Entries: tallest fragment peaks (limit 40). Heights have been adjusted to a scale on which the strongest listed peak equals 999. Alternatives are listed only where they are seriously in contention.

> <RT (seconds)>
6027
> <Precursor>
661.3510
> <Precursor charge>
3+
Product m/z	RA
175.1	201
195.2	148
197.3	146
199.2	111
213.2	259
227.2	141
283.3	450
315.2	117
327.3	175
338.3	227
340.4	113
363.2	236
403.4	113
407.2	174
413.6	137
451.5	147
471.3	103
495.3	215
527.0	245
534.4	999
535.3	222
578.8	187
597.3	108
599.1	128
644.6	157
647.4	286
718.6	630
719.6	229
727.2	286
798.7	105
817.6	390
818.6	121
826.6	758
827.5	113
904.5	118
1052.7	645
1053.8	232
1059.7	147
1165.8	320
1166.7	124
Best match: SLHPYEVPEIVALPFDR - confident
Mods: none
Elemental formula: C93H140N22O26
Precursor mass error: +0.1 ppm
Bonds covered: 9 of 16
Protein's organism: Deinococcus radiodurans
Precursor neutral mass: 1981.031 Da
Peak identities:
y1 175.1
b3 338.3
b9 2+ 527.0
y4 534.4
y4 M+1 535.3
y10 2+ 578.8
y5 647.4
y6 718.6
y6 M+1 719.6
y7 817.6
y7 M+1 818.6
b7 826.6
b7 M+1 827.5
b16 2+ 904.5
b9 1052.7
b9 M+1 1053.8
y9 1059.7
b10 1165.8
b10 M+1 1166.7

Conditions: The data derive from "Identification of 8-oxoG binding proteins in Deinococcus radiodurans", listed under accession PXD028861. The analysed material came from Deinococcus radiodurans R1 = ATCC 13939 = DSM 20539. Experimental condition: strain: R1 (ATCC 13939); material: whole-cell lysate; genotype: wild type; treatment: 8-oxoG-modified RNA bait; medium: TGY; time: harvested at OD600 0.8; extract: RNA affinity pull-down eluate. enzyme=trypsin. Peptides were fragmented with HCD. Fragment masses are of low resolution, good to about 0.5 m/z.